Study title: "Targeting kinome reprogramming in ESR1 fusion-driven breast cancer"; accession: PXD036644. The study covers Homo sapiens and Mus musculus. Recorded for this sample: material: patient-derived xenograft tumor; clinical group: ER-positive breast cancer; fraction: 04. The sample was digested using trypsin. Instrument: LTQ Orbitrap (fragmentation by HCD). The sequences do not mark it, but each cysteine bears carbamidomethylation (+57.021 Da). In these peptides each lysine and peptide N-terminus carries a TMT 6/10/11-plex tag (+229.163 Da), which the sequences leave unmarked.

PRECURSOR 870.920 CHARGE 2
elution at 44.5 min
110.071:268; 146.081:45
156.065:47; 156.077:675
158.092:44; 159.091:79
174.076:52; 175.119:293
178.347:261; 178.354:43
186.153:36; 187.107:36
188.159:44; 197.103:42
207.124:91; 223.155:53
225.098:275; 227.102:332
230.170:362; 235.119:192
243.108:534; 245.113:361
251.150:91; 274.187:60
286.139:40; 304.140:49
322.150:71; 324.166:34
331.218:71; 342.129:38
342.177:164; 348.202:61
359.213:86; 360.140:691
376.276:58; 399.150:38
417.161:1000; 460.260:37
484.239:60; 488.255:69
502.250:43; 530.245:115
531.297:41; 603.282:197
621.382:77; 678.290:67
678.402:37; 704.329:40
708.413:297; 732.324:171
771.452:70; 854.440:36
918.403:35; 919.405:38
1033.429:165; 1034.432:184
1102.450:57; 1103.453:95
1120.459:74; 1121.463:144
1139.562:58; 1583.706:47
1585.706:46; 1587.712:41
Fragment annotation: 230.17: cleaved tag | 708.41: y6 | 175.12: y1 | 110.07: imm H | 603.28: b3 | 1034.43: b6 isotope | 732.32: b4 | 1033.43: b6 | 359.21: b1 | 159.09: imm W | 621.38: y5 | 1120.46: b7 | 331.22: a1 | 322.15: internal-SPH | 488.26: b2 | 348.20: internal-PHI | 274.19: y2 | 1102.45: b7-H2O | 304.14: internal-SPH-H2O | 158.09: y1-NH3 | 704.33: a4 | 919.41: b5 isotope | 460.26: a2 | 918.40: b5
Peptide call: EEDEWDSPHIVR (prob. 99%)
Chemical formula: C73[13C]4H114N19[15N]O26
Cleavages seen: 9 of 11
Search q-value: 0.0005
Residues whose order the peaks leave open: P8-I10